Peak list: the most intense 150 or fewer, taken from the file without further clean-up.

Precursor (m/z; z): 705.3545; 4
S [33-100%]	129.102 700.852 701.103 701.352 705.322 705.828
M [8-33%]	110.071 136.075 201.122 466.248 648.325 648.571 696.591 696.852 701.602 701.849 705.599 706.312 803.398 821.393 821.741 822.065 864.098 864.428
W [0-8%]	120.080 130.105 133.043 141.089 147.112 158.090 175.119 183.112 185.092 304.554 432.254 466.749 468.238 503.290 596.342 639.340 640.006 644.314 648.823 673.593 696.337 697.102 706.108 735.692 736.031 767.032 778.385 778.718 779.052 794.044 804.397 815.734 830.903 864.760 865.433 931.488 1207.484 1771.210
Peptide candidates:
  EVKEQC(cam)EERIEEVTKKGNEAVASR: 90%
Mods: carbamidomethylation on C6
Theoretical neutral mass: 2817.3927 Da
Precursor error: -1.3 ppm
Explained intensity: 51%
Protein match: Golgi membrane protein 1 (GOLM1, Q8NBJ4)
Residues: 165-188
Stretches of unproven order: E1-V2, C6-E7, E8-K15, G17-E19, V21-S23
Peaks accounted for:
* 175.119 = y1
* 432.254 = y4
* 503.290 = y5
* 803.398 = y8
* 931.488 = y9
* 466.248 = y9(2+)
* 639.340 = y17(3+)
* 735.692 = y19(3+)
* 778.385 = y20(3+)
* 821.393 = y21(3+)
* 864.098 = y22(3+)
* 648.325 = y22(4+)
* 158.090 = y1-NH3
* 468.238 = b4-H2O
* 201.122 = a2
* 700.852 = p-H2O(4+)
* 701.103 = p-NH3(4+)
* 133.043 = imm C(cam)
* 466.749 = y9(2+)+i
* 648.571 = y22(4+)+i
* 648.823 = y22(4+)+2i
* 701.352 = p-NH3(4+)+i
* 701.602 = p-NH3(4+)+2i
* 701.849 = p-NH3(4+)+3i
* 736.031 = y19(3+)+i
* 778.718 = y20(3+)+i
* 779.052 = y20(3+)+2i
* 804.397 = y8+i
* 864.428 = y22(3+)+i
* 864.760 = y22(3+)+2i

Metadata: The sample under study is from Homo sapiens. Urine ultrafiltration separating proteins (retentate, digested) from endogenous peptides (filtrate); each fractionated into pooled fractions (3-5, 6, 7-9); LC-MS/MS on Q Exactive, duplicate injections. Fragmented using HCD.